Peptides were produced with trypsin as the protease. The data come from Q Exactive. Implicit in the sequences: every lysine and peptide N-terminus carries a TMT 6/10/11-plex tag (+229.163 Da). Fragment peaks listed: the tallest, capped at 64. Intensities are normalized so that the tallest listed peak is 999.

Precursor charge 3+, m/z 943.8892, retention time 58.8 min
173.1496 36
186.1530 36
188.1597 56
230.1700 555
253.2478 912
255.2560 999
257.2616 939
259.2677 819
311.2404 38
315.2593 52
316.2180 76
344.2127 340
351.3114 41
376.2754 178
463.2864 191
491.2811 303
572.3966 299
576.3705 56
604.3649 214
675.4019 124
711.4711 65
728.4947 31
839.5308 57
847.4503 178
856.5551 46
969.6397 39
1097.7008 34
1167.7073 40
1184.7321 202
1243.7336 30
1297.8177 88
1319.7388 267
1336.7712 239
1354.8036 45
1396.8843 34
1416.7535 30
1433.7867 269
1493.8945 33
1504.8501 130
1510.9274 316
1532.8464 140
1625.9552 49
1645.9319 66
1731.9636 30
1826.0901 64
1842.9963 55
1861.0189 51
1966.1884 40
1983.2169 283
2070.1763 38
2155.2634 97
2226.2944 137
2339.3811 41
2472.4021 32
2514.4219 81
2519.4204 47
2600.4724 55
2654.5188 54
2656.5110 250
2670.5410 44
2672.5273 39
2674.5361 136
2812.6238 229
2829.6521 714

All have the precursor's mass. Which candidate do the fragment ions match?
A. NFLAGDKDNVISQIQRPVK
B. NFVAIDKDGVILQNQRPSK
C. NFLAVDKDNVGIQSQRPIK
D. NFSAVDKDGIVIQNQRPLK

(A)

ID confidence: very high, 99%
Peak labels:
intact tag 230.1700
a1 316.2180
b1 344.2127
y1 376.2754
a2 463.2864
b2 491.2811
y3 572.3966
a3 576.3705
b3 604.3649
b4 675.4019
y4-17 711.4711
y4 728.4947
y5-17 839.5308
b6 847.4503
y5 856.5551
y6 969.6397
y7 1097.7008
y8-17 1167.7073
y8 1184.7321
y18(2+) 1243.7336
y9 1297.8177
b8 1319.7388
y10 1396.8843
b9-17 1416.7535
b9 1433.7867
y11-17 1493.8945
a10 1504.8501
y11 1510.9274
b10 1532.8464
y12 1625.9552
b11 1645.9319
b13-18 1842.9963
b13 1861.0189
y13-17 1966.1884
y13 1983.2169
y15 2155.2634
y16 2226.2944
y17 2339.3811
precursor 2829.6521